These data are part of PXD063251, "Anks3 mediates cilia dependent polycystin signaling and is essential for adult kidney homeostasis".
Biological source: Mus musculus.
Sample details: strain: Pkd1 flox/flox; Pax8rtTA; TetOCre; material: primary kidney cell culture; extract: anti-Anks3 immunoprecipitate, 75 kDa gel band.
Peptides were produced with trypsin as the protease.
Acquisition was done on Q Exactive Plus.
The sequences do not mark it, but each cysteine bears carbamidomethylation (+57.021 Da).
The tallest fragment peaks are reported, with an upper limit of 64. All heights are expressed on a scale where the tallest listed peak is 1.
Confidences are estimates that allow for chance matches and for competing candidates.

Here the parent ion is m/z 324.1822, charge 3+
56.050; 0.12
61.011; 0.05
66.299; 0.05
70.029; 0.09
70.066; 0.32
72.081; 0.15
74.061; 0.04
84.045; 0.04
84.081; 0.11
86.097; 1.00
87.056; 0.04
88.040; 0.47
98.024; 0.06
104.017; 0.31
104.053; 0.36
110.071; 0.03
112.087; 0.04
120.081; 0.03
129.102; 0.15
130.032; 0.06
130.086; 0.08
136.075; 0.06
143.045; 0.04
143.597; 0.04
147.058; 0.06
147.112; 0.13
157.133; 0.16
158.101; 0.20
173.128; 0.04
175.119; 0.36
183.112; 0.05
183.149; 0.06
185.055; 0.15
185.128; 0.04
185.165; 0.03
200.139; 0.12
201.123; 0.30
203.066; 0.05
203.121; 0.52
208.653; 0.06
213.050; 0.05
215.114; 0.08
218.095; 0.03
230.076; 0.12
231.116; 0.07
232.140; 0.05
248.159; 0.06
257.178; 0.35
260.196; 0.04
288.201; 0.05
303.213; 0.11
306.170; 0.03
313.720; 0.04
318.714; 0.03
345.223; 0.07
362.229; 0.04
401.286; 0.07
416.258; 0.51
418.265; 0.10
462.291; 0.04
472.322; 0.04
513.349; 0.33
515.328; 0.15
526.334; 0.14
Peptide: DDNLPIKR (98%)
Modified residues: none | Formula: C41H71N13O14 | Mass error: +0.4 ppm | Bond coverage: 5 of 7 | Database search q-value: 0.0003 | From protein: CD2-associated protein (Cd2ap, Q9JLQ0) | Order not shown by the fragments: D1-N3
Assignments: 175.119 -> y1, 303.213 -> y2, 208.653 -> y3++, 513.349 -> y4, 257.178 -> y4++, 313.720 -> y5++, 143.597 -> y2-NH3++, 200.139 -> y3-NH3++, 362.229 -> y6-NH3++, 213.050 -> b2-H2O, 88.040 -> a1, 203.066 -> a2, 70.066 -> imm. P, 84.081 -> imm. K-NH3, 86.097 -> imm. L/I, 87.056 -> imm. N, 112.087 -> imm. R-NH3